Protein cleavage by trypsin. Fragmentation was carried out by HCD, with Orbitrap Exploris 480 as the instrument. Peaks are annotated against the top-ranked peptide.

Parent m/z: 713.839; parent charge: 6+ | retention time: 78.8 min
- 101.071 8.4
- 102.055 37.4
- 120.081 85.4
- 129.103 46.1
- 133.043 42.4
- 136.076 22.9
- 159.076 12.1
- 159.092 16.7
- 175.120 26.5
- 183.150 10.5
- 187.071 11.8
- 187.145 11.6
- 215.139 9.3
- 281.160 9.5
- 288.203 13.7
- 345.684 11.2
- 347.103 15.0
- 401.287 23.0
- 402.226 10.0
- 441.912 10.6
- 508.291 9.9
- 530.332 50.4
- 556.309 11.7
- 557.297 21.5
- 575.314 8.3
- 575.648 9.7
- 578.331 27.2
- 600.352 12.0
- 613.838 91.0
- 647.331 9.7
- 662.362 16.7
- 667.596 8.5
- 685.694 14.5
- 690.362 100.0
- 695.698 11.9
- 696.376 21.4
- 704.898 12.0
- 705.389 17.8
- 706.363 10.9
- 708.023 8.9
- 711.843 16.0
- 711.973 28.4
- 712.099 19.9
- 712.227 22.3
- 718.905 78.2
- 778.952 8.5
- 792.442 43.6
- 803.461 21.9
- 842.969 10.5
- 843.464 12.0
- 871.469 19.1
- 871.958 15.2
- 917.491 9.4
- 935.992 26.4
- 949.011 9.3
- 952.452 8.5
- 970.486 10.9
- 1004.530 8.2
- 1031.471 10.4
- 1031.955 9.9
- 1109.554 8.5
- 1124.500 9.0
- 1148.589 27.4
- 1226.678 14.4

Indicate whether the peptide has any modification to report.
Yes; carbamidomethylation on C19, carbamidomethylation on C22, carbamidomethylation on C25 and carbamidomethylation on C33.

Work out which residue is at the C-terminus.
R (arginine).

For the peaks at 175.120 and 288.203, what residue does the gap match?
Measured gap 113.083 versus residue mass 113.084: a match to leucine or isoleucine (L/I).

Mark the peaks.
175.120: y(1) | 288.203: y(2) | 401.287: y(3) | 530.332: y(4) | 690.362: y(5) | 345.684: y(5)^2 | 402.226: y(6)^2 | 917.491: y(7) | 1004.530: y(8) | 1031.471: y(16)^2 | 1124.500: y(18)^2 | 508.291: b(5) | 557.297: b(11)^2 | 1226.678: b(12) | 613.838: b(12)^2 | 662.362: b(13)^2 | 441.912: b(13)^3 | 718.905: b(14)^2 | 792.442: b(15)^2 | 842.969: b(16)^2 | 871.469: b(17)^2 | 935.992: b(18)^2 | 129.103: a(2) | 159.076: TG internal | 187.071: GE internal | 347.103: GEC[Carbamidomethyl] internal | 102.055: immonium E | 120.081: immonium F | 133.043: immonium C(cam) | 136.076: immonium Y | 843.464: b(16)^2 13C

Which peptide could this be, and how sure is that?
GVTHLKPGDHALPIFTGEC[Carbamidomethyl]GEC[Carbamidomethyl]TYC[Carbamidomethyl]KSEESNLC[Carbamidomethyl]ELLR
Chance of being right: 99%

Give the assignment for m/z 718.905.
The ion at m/z 718.905 is b(14)^2, corresponding to the first 14 residues (GVTHLKPGDHALPI), charge 2+.

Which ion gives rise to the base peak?
Peak m/z 690.362 -> y(5): the last 5 residues (CELLR), charge 1+.